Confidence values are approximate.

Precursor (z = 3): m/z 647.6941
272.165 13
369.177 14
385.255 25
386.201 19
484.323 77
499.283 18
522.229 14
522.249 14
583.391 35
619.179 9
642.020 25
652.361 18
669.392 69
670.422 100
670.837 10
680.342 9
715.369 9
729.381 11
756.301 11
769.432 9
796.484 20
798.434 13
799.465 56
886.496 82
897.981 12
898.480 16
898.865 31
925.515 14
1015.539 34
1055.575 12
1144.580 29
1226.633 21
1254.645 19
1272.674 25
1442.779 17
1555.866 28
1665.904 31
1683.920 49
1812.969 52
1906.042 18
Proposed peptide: KEQLGLKEESESVVLPR (99%)
Theoretical neutral mass: 1940.0579 Da
Backbone bonds with an ion: 13 of 16
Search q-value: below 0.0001
Neutral mass: 1940.060 Da
Stretches of unproven order: G5-L6, L15-R17
Matched peaks: b3-NH3 at 369.177 | y3 at 385.255 | b3 at 386.201 | y4 at 484.323 | b4 at 499.283 | y5 at 583.391 | prec-NH3+++ at 642.020 | b6-NH3 at 652.361 | b6 at 669.392 | y6 at 670.422 | b12-H2O++ at 670.837 | b13++ at 729.381 | y14-H2O++ at 769.432 | y7 at 799.465 | y8 at 886.496 | y16-H2O++ at 897.981 | y16-NH3++ at 898.480 | y9 at 1015.539 | b9 at 1055.575 | y10 at 1144.580 | y11 at 1272.674 | y13 at 1442.779 | y14 at 1555.866 | y15-H2O at 1665.904 | y15 at 1683.920 | y16 at 1812.969

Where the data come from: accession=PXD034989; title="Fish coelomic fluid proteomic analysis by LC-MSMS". The study characterises the proteome of rainbow trout coelomic fluid and looks for proteins that explain why salmonid eggs stay viable after ovulation. Coelomic fluid from three salmonid species was compared with ovarian fluid from non-salmonid fishes. Rainbow trout coelomic fluid was also fractionated by gel filtration and anion exchange, and the fractions that preserved egg viability were analysed. The digest was prepared with trypsin. Tandem mass spectra were obtained on timsTOF Pro.